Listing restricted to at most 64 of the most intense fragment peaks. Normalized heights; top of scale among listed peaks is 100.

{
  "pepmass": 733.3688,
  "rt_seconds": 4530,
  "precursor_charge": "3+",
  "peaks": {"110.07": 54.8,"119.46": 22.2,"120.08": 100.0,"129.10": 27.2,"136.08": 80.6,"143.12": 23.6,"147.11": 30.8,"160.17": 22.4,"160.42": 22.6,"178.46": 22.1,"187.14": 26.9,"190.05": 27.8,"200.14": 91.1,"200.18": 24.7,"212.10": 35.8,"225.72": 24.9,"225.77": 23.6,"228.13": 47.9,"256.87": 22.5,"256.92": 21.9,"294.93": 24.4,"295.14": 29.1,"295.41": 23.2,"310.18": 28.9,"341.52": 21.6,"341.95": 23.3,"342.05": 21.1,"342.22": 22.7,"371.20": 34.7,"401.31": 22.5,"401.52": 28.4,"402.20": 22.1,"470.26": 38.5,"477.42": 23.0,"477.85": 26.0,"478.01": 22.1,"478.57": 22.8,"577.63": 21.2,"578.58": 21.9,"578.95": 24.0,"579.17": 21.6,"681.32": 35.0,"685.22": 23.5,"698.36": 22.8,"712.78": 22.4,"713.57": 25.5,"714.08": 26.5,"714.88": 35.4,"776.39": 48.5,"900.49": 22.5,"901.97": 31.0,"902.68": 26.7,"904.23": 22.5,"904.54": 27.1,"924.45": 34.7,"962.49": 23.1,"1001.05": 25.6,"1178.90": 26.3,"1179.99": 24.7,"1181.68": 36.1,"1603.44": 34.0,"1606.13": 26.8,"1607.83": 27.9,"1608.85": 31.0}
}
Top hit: NLSVHFPEPNTSVYEIHSK
Match probability: 0.90
Next best: n/a
Modified residues: none | Molecular formula: C99H148N26O31 | Calculated monoisotopic mass: 2197.0804 Da | Bond coverage: 7 of 18 | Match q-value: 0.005 | Protein: ATP-dependent RNA helicase (A0A0F7SSI1) | Observed mass: 2197.085 Da | Stretches of unproven order: N1-L2, S3-F6, P7-E8, P9-T11, S12-V13, Y14-I16, H17-S18
Marked peaks: 110.07 = imm(H), 120.08 = imm(F), 129.10 = y1-H2O, 136.08 = imm(Y), 147.11 = y1, 200.14 = a2, 228.13 = b2, 371.20 = y3, 402.20 = NTSV internal, 698.36 = b6, 776.39 = y6, 924.45 = b8, 962.49 = y8

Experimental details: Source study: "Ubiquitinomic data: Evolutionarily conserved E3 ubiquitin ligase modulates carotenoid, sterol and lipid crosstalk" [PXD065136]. The sample analysed here came from Phaffia rhodozyma. Conditions of this sample: strain: CBS 6938; material: cells; time: 12 h culture; extract: K-ε-GG ubiquitin remnant peptide enrichment. For digestion, trypsin was used. Instrument: Q Exactive HF-X, HCD.